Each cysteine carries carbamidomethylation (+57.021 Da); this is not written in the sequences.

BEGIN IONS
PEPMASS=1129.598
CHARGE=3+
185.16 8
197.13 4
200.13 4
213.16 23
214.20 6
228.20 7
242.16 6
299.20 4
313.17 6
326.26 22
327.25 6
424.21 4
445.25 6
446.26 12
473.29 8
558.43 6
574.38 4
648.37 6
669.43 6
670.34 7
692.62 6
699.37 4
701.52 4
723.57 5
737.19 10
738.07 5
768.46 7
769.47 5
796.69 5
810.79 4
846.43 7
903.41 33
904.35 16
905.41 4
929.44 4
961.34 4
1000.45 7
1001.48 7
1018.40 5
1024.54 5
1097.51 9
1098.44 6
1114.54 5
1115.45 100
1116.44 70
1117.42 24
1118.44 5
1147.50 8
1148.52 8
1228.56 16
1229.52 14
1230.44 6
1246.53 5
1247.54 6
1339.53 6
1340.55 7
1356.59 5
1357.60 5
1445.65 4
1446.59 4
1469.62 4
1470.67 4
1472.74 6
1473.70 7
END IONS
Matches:
- VLIFPVVQQFTEAFVQALQIPDGPTSDSGFK[Label:13C(6)15N(2)] (near certain)
Mods: a heavy SILAC label on K31; Molecular formula: C152[13C]6H240N34[15N]2O46; Intensity explained: 65%; Backbone bonds with an ion: 16 of 30; From protein: Importin-9 (IPO9, Q96P70); Location: 235-265; Neutral mass: 3385.772 Da; Order taken from the database: V1-L2, P5-V6, F10-A13, F14-A17, P24-T25, S26-D27, S28-K31
Matched peaks: y4 = 446.26 | y6 = 648.37 | y8 = 846.43 | y9 = 903.41 | y10 = 1018.40 | y11 = 1115.45 | y11^2 = 558.43 | y12 = 1228.56 | y13 = 1356.59 | y14 = 1469.62 | b2 = 213.16 | b3 = 326.26 | b4 = 473.29 | b6 = 669.43 | b7 = 768.46 | b9 = 1024.54 | b13 = 1472.74 | b13^2 = 737.19 | y10-H2O = 1000.45 | y11-H2O = 1097.51 | a2 = 185.16 | y9 isotope = 904.35 | y11 isotope = 1116.44 | y12 isotope = 1229.52 | y13 isotope = 1357.60 | y14 isotope = 1470.67

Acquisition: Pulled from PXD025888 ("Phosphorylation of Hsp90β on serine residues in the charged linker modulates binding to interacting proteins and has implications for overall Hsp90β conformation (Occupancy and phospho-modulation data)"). The analysed material came from Homo sapiens. Source instrument: Orbitrap Fusion. MS2 resolution: low (0.5 m/z tolerance).